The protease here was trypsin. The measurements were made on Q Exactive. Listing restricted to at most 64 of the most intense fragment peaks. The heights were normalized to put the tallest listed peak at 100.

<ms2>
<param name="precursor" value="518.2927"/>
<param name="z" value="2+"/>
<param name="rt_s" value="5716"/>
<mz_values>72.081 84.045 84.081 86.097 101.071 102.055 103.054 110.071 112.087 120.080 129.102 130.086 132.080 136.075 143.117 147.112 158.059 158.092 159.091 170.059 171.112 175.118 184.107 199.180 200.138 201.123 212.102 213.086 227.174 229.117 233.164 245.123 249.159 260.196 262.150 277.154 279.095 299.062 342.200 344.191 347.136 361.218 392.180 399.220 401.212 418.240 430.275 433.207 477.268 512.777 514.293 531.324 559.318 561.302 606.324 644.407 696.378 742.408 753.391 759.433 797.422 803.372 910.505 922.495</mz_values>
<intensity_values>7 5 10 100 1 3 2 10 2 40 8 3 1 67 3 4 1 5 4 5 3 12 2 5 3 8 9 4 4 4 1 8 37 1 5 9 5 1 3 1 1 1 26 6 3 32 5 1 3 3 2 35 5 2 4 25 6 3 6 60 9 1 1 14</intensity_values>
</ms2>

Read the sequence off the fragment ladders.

The precursor, m/z 518.2927 with charge state 2+, has neutral mass 1034.571 Da.

The y ions, taken from the C-terminus, build up from water plus a proton (19.018):
y1 175.118: +156.100 = R
y2 262.150: +87.032 = S
y3 361.218: +99.068 = V
y4 418.240: +57.022 = G
y5 531.324: +113.084 = L/I
y6 644.407: +113.083 = L/I
y7 759.433: +115.026 = D
y8 922.495: +163.062 = Y
MH+ minus the last y ion: 113.08 = L/I

b ions in order from the N-terminus, measured from a proton (1.007):
b2 277.154: +276.147 = a gap (could be L/I + Y, in either order)
b3 392.180: +115.026 = D

Sequence matched: LYDILGVSR (theoretical mass 1034.576 Da). The masses do not tell L from I, so that choice is not read from the ladders.

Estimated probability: 99%
Fragment assignments: 86.097 imm(L/I), 136.075 imm(Y), 759.433 y7, 249.159 a2, 531.324 y5, 418.240 y4, 392.180 b3, 644.407 y6, 922.495 y8, 175.118 y1, 277.154 b2, 201.123 internal DI-CO, 245.123 y2-NH3, 72.081 imm(V), 399.220 internal DILG, 199.180 internal IL-CO, 279.095 internal YD, 158.092 y1-NH3, 262.150 y2, 229.117 internal DI, 227.174 internal IL, 171.112 internal LG, 401.212 y4-NH3, 143.117 internal LG-CO, 742.408 y7-NH3, 342.200 internal DIL, 112.087 imm(R-NH3), 514.293 y5-NH3, 344.191 y3-NH3, 361.218 y3